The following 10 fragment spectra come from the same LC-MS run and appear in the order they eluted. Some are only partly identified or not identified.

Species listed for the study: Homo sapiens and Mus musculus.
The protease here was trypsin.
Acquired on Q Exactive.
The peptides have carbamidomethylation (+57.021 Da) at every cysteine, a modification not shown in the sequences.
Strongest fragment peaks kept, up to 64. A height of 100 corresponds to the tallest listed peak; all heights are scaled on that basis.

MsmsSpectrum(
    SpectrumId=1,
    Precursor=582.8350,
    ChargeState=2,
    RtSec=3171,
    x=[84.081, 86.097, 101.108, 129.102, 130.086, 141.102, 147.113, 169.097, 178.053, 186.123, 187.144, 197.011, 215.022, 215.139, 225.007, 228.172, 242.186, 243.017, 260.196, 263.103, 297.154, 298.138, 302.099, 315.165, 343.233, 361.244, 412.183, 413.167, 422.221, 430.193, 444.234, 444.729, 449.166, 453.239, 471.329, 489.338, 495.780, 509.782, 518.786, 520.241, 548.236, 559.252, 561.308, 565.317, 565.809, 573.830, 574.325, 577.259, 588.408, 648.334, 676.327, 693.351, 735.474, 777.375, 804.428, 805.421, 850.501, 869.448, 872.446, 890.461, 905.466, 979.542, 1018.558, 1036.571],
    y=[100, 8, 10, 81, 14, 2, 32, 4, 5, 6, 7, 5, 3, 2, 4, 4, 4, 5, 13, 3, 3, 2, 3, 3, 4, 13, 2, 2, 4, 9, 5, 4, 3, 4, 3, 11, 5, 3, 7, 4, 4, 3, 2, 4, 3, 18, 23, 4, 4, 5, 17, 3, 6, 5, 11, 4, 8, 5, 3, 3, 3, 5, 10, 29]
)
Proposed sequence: KGEDFVKTLK (prob. 99%)
Molecular formula: C53H89N13O16 | Calculated mass: 1163.6550 Da | Precursor error: +0.4 ppm | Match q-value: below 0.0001 | Source protein: Malate dehydrogenase, mitochondrial (MDH2, P40926)
Peaks accounted for:
y(1)	147.113
y(2)	260.196
y(3)	361.244
y(4)	489.338
y(5)	588.408
y(6)	735.474
y(7)	850.501
y(8)	979.542
y(9)	1036.571
y(9)^2	518.786
b(2)	186.123
b(3)	315.165
b(4)	430.193
b(5)	577.259
b(6)	676.327
b(7)	804.428
b(8)	905.466
b(8)^2	453.239
b(9)	1018.558
b(9)^2	509.782
y(1)-18	129.102
y(1)-17	130.086
y(2)-18	242.186
y(3)-18	343.233
y(4)-18	471.329
b(2)-17	169.097
b(3)-18	297.154
b(3)-17	298.138
b(4)-18	412.183
b(4)-17	413.167
b(5)-18	559.252
b(8)-18^2	444.234
b(8)-17^2	444.729
a(1)	101.108
a(6)	648.334
prec-18^2	573.830
prec-17^2	574.325
int TL-28	187.144
int TL	215.139
int VK	228.172
int DF	263.103
int GED	302.099
int GEDF	449.166
imm. K-17	84.081
imm. L/I	86.097

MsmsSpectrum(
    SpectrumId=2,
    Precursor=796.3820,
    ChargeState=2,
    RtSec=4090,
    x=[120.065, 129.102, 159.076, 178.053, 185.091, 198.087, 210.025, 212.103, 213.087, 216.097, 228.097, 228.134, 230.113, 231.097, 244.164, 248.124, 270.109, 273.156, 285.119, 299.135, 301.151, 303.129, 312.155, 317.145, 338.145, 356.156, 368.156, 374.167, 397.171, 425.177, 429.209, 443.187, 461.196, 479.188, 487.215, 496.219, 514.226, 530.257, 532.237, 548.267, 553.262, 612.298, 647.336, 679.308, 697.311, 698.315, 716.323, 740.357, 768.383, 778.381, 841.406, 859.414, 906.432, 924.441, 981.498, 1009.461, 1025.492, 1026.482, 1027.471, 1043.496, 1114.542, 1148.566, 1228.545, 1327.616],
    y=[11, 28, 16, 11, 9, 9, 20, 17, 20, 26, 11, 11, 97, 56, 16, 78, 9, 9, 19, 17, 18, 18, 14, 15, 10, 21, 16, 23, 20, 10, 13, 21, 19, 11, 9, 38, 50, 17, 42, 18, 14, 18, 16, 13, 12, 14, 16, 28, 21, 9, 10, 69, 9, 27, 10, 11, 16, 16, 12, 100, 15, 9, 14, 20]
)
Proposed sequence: TGGSSPETKYDQPPK (prob. 90%)
Molecular formula: C68H106N18O26 | Calculated mass: 1590.7526 Da | Precursor error: -2.0 ppm | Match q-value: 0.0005 | Source protein: Xylosyltransferase 1 (XYLT1, Q86Y38)
Peaks accounted for:
y(2)	244.164
b(2)	159.076
b(3)	216.097
b(4)	303.129
b(6)	487.215
y(1)-18	129.102
b(3)-18	198.087
b(4)-18	285.119
b(10)-17^2	496.219

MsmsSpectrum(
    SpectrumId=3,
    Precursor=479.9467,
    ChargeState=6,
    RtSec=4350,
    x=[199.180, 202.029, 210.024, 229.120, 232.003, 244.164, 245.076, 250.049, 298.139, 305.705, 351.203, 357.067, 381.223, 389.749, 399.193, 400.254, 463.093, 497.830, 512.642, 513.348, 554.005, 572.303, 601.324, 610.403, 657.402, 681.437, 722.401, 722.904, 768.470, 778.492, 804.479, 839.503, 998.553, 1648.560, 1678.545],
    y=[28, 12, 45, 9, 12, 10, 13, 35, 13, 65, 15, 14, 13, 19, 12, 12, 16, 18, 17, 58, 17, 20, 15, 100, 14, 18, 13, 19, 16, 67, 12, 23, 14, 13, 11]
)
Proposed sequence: ALVSGKPAESSAVAATEKKAVTPAPPIKR (prob. 90%)
Molecular formula: C127H220N36O39 | Calculated mass: 2873.6338 Da | Precursor error: +0.9 ppm | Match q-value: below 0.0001 | Source protein: NADH dehydrogenase [ubiquinone] 1 alpha subcomplex subunit 7 (NDUFA7, O95182)
Peaks accounted for:
y(4)	513.348
y(5)	610.403
y(5)^2	305.705
y(6)	681.437
y(7)	778.492
y(7)^2	389.749
y(14)^2	768.470
y(14)^3	512.642
y(16)^2	839.503
b(21)^2	998.553
int PAE	298.139
int KAVT	400.254

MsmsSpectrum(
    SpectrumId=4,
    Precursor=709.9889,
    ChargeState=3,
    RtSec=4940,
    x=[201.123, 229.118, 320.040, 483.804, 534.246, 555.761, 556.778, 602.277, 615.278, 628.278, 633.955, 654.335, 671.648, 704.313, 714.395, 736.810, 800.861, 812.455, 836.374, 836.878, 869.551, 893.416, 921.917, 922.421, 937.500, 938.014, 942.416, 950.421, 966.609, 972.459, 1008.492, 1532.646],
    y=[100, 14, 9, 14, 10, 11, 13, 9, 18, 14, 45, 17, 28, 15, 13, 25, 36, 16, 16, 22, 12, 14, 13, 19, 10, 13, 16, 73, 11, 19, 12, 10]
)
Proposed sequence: DLGGNAKCSDFTEEICRR (prob. 90%)
Molecular formula: C85H138N28O32S2 | Calculated mass: 2126.9473 Da | Precursor error: -1.2 ppm | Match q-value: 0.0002
Peaks accounted for:
y(8)^2	555.761
y(11)^2	736.810
y(12)^2	800.861
y(13)^2	836.374
y(14)^2	893.416
y(15)^2	921.917
y(16)^2	950.421
y(17)^3	671.648
b(2)	229.118
a(2)	201.123
prec-17^3	704.313
y(13)^2 iso1	836.878
y(15)^2 iso1	922.421

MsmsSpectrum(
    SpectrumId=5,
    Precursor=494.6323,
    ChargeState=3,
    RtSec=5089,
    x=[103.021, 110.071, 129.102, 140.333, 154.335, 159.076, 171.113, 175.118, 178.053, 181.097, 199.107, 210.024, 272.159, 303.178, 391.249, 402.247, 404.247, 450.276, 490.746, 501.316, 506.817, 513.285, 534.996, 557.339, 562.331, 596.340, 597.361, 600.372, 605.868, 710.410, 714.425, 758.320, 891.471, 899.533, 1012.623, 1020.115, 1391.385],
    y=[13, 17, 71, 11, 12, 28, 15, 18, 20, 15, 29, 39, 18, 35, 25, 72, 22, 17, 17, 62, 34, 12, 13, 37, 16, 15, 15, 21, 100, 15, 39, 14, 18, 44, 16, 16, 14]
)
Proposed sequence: TGIPTLGKNVVVAGR (prob. 99%)
Molecular formula: C65H116N20O19 | Calculated mass: 1480.8726 Da | Precursor error: +1.7 ppm | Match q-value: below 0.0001
Peaks accounted for:
y(1)	175.118
y(3)	303.178
y(4)	402.247
y(5)	501.316
y(6)	600.372
y(7)	714.425
y(9)	899.533
y(9)^2	450.276
y(10)	1012.623
y(10)^2	506.817
y(11)^2	557.339
y(12)^2	605.868
y(12)^3	404.247
b(2)	159.076
b(3)	272.159
y(12)-17^2	597.361
int GI	171.113
int PT-18	181.097
int PT	199.107

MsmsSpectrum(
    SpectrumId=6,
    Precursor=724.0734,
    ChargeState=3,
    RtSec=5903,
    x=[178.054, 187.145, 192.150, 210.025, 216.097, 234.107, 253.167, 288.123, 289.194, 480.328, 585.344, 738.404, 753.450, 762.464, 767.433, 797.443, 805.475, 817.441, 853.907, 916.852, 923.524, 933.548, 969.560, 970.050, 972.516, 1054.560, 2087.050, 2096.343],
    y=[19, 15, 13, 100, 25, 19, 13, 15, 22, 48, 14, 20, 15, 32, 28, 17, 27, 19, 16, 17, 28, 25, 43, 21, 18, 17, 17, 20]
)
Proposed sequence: IRPLPPMKSYVKLPSASAQS (prob. 90%)
Molecular formula: C98H164N26O27S | Calculated mass: 2169.1980 Da | Precursor error: +0.2 ppm | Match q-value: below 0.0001 | Source protein: Large ribosomal subunit protein uL2m (MRPL2, Q5T653)
Peaks accounted for:
y(2)	234.107
b(4)	480.328
b(5)^2	289.194
b(7)	805.475
b(13)^2	762.464
b(17)^2	933.548
y(2)-18	216.097
y(3)-17	288.123
b(2)-17	253.167
b(13)-18^2	753.450

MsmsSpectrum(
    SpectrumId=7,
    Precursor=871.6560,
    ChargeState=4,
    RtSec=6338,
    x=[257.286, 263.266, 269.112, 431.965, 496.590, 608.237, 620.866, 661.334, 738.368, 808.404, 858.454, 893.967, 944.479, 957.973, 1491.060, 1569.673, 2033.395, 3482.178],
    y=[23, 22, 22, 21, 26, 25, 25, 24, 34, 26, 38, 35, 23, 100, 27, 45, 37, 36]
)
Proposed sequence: QRVAQAFREGENTQVAEPEACDQMYESLAR (prob. 60%)
Peaks accounted for:
y(6)	738.368
y(13)	1569.673
b(13)^3	496.590
b(14)^2	808.404
b(17)^2	957.973

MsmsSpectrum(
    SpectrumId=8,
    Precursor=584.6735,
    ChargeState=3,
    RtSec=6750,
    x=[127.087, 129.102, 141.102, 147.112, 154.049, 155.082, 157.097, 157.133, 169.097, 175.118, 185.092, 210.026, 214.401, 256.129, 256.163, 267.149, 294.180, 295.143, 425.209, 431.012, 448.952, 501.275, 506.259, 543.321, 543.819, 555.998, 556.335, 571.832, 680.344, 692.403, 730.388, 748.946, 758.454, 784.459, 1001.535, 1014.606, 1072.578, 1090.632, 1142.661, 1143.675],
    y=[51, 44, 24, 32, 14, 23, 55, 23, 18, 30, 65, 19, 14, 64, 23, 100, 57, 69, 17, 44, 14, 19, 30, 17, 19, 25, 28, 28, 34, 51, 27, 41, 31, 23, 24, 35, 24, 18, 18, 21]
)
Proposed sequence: SPAIAAVGPIKQLPDFK (prob. 99%)
Molecular formula: C82H134N20O22 | Calculated mass: 1750.9982 Da | Precursor error: +0.3 ppm | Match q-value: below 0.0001 | Source protein: Mitochondrial-processing peptidase subunit beta (PMPCB, O75439)
Peaks accounted for:
y(1)	147.112
y(2)	294.180
y(4)	506.259
y(9)^2	543.321
y(10)	1142.661
y(10)^2	571.832
y(13)^2	692.403
y(14)^2	748.946
y(15)^2	784.459
b(2)	185.092
b(3)	256.129
y(1)-18	129.102
a(2)	157.097
int AIA	256.163
y(9)^2 iso1	543.819
y(10) iso1	1143.675

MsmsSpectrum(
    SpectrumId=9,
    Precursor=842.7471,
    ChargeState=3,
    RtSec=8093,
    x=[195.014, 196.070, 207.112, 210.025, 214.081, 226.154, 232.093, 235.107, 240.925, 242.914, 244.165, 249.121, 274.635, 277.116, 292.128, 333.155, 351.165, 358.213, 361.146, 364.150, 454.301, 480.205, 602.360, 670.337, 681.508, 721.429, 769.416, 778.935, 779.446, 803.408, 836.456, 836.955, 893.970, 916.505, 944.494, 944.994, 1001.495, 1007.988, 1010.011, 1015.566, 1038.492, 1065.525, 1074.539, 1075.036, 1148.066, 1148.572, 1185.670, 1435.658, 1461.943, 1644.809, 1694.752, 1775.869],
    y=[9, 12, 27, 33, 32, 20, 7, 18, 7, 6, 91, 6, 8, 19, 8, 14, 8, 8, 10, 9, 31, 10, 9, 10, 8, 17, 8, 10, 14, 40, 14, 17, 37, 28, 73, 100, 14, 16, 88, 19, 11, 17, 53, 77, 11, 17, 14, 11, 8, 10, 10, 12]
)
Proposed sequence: GSSFEMTDDDSAIRALTQFPLPK (prob. 90%)
Molecular formula: C110H172N28O38S | Calculated mass: 2525.2108 Da | Precursor error: +3.4 ppm | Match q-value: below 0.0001 | Source protein: ATP-dependent RNA helicase DHX30 (DHX30, Q7L2E3)
Peaks accounted for:
y(2)	244.165
y(4)	454.301
y(13)^2	721.429
y(14)^2	778.935
y(15)^2	836.456
y(16)^2	893.970
y(17)^2	944.494
y(18)^2	1010.011
y(19)^2	1074.539
y(20)^2	1148.066
b(3)	232.093
y(2)-18	226.154
y(18)-17^2	1001.495
y(19)-18^2	1065.525
b(3)-18	214.081
b(4)-18	361.146
int SF-28	207.112
int SF	235.107
int FE-28	249.121
int FE	277.116
int FPL	358.213
int SFE	364.150
y(15)^2 iso1	836.955
y(17)^2 iso1	944.994
y(19)^2 iso1	1075.036
y(20)^2 iso1	1148.572

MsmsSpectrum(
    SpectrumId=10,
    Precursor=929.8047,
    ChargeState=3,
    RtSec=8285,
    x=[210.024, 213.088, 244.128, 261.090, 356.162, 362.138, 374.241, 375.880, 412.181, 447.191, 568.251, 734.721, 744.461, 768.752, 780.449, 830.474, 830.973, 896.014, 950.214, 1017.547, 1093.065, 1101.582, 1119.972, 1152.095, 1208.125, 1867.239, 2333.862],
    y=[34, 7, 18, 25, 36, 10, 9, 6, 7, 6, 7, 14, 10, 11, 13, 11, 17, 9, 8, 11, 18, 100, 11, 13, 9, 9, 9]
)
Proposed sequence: [Gln->pyro-Glu]-QLMETPANEMTPTRFAEIIEKNLK (prob. 90%)
Molecular formula: C122H199N31O39S2 | Calculated mass: 2786.3983 Da | Precursor error: -2.2 ppm | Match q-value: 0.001 | Source protein: Cytosol aminopeptidase (LAP3, P28838)
Peaks accounted for:
y(3)	374.241
y(6)	744.461
y(14)^2	830.474
y(17)^2	1017.547
y(19)^2	1101.582
y(20)^2	1152.095
b(3)	356.162
y(19)-17^2	1093.065
y(21)-17^2	1208.125
b(5)-18	568.251
int ME	261.090
int MET	362.138
int PANE	412.181
y(14)^2 iso1	830.973